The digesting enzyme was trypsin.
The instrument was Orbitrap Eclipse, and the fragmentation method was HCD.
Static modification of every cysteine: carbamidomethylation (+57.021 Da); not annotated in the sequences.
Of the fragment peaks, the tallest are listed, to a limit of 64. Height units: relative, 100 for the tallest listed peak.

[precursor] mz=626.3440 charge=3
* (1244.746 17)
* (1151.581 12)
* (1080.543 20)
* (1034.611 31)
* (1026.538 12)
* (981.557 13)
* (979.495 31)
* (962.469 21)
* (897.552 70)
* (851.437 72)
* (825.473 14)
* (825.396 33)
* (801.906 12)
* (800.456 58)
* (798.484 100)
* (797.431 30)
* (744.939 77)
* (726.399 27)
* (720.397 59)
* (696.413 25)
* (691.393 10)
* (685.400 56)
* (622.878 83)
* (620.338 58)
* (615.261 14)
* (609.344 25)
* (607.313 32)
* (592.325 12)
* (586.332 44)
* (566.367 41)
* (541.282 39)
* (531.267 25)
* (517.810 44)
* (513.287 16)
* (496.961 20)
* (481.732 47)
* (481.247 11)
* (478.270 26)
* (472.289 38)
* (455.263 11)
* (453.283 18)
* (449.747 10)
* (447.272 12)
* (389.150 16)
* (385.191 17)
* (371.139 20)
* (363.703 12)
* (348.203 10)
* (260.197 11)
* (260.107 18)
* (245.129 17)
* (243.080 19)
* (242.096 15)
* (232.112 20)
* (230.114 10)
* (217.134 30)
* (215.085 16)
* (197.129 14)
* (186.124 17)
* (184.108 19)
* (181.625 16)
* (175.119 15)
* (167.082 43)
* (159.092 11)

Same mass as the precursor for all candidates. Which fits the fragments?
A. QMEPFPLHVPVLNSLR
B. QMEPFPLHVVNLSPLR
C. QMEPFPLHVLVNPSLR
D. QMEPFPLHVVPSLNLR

C

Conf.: 99%
Ion assignments:
* 798.484 = y7
* 622.878 = y11^2
* 744.939 = y13^2
* 897.552 = y8
* 800.456 = y14-H2O^2
* 620.338 = prec-H2O^3
* 685.400 = y6
* 481.732 = b8-H2O^2
* 586.332 = y5
* 517.810 = y9^2
* 472.289 = y4
* 825.396 = b7-H2O
* 1034.611 = y9
* 217.134 = int PF-CO
* 696.413 = y12^2
* 531.267 = b9-H2O^2
* 496.961 = y13^3
* 371.139 = b3-H2O
* 232.112 = a2
* 243.080 = b2-NH3
* 260.107 = b2
* 1244.746 = y11
* 245.129 = int PF
* 389.150 = b3
* 175.119 = y1
* 242.096 = b2-H2O
* 615.261 = b5-H2O
* 592.325 = int PFPLH
* 447.272 = int PLHV
* 455.263 = y4-NH3
* 691.393 = int PFPLHV
* 348.203 = int PLH
Likely also present: AGKPVICATQMLESMIK [z=3] - y2 260.197, b5 453.283, y4 478.270, b6 566.367, y5 607.313, y6 720.397, b7 726.399, b8 797.431, y7 851.437, y8 979.495, b10 1026.538, y9 1080.543, y10 1151.581